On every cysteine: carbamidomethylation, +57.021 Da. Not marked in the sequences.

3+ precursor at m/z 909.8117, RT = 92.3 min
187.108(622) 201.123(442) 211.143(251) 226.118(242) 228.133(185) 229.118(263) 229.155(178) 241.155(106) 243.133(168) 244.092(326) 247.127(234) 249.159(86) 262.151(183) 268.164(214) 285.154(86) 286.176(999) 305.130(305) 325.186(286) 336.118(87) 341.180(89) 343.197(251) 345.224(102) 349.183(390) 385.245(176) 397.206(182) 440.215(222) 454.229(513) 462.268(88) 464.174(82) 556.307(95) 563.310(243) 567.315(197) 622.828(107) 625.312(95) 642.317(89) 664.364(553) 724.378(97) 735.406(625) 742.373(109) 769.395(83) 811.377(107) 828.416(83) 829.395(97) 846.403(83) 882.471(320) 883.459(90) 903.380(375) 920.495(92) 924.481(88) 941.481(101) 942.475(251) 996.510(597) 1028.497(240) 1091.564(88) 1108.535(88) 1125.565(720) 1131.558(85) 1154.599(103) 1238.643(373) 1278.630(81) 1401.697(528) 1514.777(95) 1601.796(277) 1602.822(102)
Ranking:
* SVVVGGGSVEAALSIYLENFATTLSSR (firm, 99%)
PTMs: none
Chemical formula: C120H195N31O41
Calculated mass: 2726.4127 Da
Precursor mass error: +0.2 ppm
Share of listed intensity explained: 62%
Cleavages seen: 18 of 26
What each peak is: y2 262.151, y3 349.183, y4 462.268, y5 563.310, y6 664.364, y7 735.406, y8 882.471, y9 996.510, y10 1125.565, y11 1238.643, y12 1401.697, y13 1514.777, y14 1601.796, b2 187.108, b3 286.176, b4 385.245, b7 556.307, b11 942.475, y10-NH3 1108.535, y17-NH3^2 920.495, b3-H2O 268.164, b11-H2O 924.481, LS internal 201.123, VE internal 229.118, LE internal 243.133, EN internal 244.092, AALS internal 343.197

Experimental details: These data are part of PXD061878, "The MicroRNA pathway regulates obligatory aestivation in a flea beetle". The biological source of the sample is Psylliodes chrysocephalus. Sample conditions: material: whole body, adult females (pool of 4). Enzyme: trypsin. Instrument: Q Exactive; fragmentation: HCD.